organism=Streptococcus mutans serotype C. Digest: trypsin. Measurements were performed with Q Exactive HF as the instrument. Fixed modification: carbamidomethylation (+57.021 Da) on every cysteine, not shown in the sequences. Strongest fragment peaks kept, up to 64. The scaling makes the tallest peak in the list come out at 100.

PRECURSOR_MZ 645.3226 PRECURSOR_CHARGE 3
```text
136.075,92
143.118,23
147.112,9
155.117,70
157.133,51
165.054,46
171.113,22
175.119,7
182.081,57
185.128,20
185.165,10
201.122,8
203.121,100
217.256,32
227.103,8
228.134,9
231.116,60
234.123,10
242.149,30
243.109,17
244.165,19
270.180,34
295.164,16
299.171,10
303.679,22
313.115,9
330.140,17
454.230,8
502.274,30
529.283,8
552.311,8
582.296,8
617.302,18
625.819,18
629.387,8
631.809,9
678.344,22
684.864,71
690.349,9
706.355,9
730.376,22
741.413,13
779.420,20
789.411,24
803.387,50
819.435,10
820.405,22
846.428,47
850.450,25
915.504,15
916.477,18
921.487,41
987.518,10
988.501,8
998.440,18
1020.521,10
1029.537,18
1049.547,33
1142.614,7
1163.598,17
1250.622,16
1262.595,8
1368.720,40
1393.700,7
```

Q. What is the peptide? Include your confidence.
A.
1) VMLNALHAAQNSQNFIY (99%)

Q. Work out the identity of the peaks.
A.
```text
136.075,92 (immonium Y)
143.118,23 (none)
147.112,9 (none)
155.117,70 (none)
157.133,51 (none)
165.054,46 (none)
171.113,22 (none)
175.119,7 (none)
182.081,57 (y1)
185.128,20 (none)
185.165,10 (none)
201.122,8 (none)
203.121,100 (a2)
217.256,32 (none)
227.103,8 (none)
228.134,9 (none)
231.116,60 (b2)
234.123,10 (none)
242.149,30 (none)
243.109,17 (none)
244.165,19 (none)
270.180,34 (none)
295.164,16 (y2)
299.171,10 (internal LNA)
303.679,22 (none)
313.115,9 (none)
330.140,17 (internal QNS)
454.230,8 (none)
502.274,30 (none)
529.283,8 (b5)
552.311,8 (none)
582.296,8 (b11 2+)
617.302,18 (b12-NH3 2+)
625.819,18 (b12 2+)
629.387,8 (none)
631.809,9 (none)
678.344,22 (none)
684.864,71 (none)
690.349,9 (none)
706.355,9 (none)
730.376,22 (none)
741.413,13 (none)
779.420,20 (b7)
789.411,24 (none)
803.387,50 (none)
819.435,10 (none)
820.405,22 (b15 2+)
846.428,47 (none)
850.450,25 (b8)
915.504,15 (none)
916.477,18 (none)
921.487,41 (b9)
987.518,10 (none)
988.501,8 (none)
998.440,18 (none)
1020.521,10 (none)
1029.537,18 (none)
1049.547,33 (b10)
1142.614,7 (none)
1163.598,17 (b11)
1250.622,16 (b12)
1262.595,8 (none)
1368.720,40 (none)
1393.700,7 (none)
```